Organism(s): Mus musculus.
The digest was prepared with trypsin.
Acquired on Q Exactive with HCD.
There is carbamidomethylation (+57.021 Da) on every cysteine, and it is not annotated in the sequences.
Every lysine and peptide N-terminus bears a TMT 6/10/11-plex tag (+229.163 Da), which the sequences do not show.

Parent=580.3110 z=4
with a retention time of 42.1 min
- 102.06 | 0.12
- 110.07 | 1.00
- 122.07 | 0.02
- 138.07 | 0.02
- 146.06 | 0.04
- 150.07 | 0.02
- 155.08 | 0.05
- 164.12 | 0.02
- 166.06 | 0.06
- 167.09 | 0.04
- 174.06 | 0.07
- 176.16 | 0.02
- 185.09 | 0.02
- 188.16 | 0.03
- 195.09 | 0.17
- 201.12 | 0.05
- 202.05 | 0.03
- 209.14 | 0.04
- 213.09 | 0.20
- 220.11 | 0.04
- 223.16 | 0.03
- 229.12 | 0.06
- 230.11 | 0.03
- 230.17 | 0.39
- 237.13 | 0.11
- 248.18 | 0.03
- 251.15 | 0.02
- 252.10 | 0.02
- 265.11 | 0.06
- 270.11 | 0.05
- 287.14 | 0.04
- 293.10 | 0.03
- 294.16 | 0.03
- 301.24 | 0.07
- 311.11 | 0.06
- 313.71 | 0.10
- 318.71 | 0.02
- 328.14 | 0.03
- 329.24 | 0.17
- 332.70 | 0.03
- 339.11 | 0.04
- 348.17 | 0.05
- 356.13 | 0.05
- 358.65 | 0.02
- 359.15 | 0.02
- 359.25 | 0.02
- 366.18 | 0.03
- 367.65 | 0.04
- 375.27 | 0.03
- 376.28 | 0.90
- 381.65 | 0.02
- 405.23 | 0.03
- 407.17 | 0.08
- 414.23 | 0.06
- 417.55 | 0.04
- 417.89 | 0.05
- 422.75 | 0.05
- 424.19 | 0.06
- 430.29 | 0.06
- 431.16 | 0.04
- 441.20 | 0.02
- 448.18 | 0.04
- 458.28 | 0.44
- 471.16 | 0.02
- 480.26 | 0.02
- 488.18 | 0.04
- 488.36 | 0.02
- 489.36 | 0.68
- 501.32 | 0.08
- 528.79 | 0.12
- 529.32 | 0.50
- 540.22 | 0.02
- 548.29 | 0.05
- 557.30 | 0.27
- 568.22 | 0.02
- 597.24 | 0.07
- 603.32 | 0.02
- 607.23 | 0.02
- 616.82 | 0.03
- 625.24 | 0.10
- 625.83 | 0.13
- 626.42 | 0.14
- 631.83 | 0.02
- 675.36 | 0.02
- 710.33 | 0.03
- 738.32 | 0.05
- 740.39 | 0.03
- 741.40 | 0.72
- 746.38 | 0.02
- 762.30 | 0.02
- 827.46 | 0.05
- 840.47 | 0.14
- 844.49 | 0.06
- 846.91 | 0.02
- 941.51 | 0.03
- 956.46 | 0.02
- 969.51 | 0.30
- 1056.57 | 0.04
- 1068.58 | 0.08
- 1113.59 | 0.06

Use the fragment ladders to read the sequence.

The precursor sits at m/z 580.3110 with charge 4+, so the neutral mass is 2317.215 Da.

The y series is read from the C-terminus and starts from water plus a proton (19.018):
y1 376.28: +357.26 = K(+229.16)
y2 489.36: +113.08 = L/I
y3 626.42: +137.06 = H
y? 844.49: +218.07 = a mass that would fit A + M(+15.99), or M + S
y? 1056.57: +212.08 = a mass that would fit D + P
y? 1113.59: +57.02 = G
The last y ion falls 1204.63 short of MH+, which corresponds to a stretch that the mass alone does not identify

b series from the N-terminal end, starting value H+ (1.007):
b1 329.24: +328.23 = V with the terminal +229.16
b2 458.28: +129.04 = E
b3 529.32: +71.04 = A
b5 741.40: +212.08 = a mass that would fit D + P
b6 840.47: +99.07 = V
b7 969.51: +129.04 = E
b8 1068.58: +99.07 = V

From b 1068.58, y 1113.59 and the neutral mass: 137.06 = H

These singly charged ions give only part of the sequence: VEA<212.08>VEVHG<212.08><218.07>HLK. L stands for leucine or isoleucine, which have the same mass.

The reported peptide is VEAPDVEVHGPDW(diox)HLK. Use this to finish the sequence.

- PD: calculated 212.080, observed 212.08
- PD: calculated 212.080, observed 212.08
- W(diox): calculated 218.069, observed 218.07
Total: 2317.211 Da calculated, 2317.215 Da from the precursor.

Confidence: good
Annotated peaks: imm. E 102.06 | imm. H 110.07 | int. GP 155.08 | int. HG-CO 167.09 | int. PD-CO 185.09 | int. HG 195.09 | int. VE-CO 201.12 | int. VH-CO 209.14 | int. PD 213.09 | int. HL-CO 223.16 | int. VE 229.12 | intact tag 230.17 | int. VH 237.13 | int. HL 251.15 | int. GPD 270.11 | int. VHG 294.16 | a1 301.24 | y3++ 313.71 | int. W(diox)H-CO 328.14 | b1 329.24 | int. EVH-H2O 348.17 | int. W(diox)H 356.13 | y1-NH3 359.25 | int. EVH 366.18 | y1 376.28 | int. HGPD 407.17 | y4-NH3++ 414.23 | y8+++ 417.55 | y8+++ isotope 417.89 | y4++ 422.75 | a2 430.29 | int. PDW(diox) 431.16 | int. PDVE 441.20 | b2 458.28 | int. DW(diox)H 471.16 | y5++ 480.26 | int. GPDW(diox) 488.18 | y2 489.36 | a3 501.32 | y6++ 528.79 | b3 529.32 | y7-H2O++ 548.29 | y7++ 557.30 | int. PDW(diox)H 568.22 | b9++ 603.32 | y8-H2O++ 616.82 | y8++ 625.83 | y3 626.42 | b10++ 631.83 | y9++ 675.36 | b5 741.40 | y4-NH3 827.46 | b6 840.47 | y4 844.49 | b13++ 846.91 | y5-H2O 941.51 | b7 969.51 | y6 1056.57 | b8 1068.58 | y7 1113.59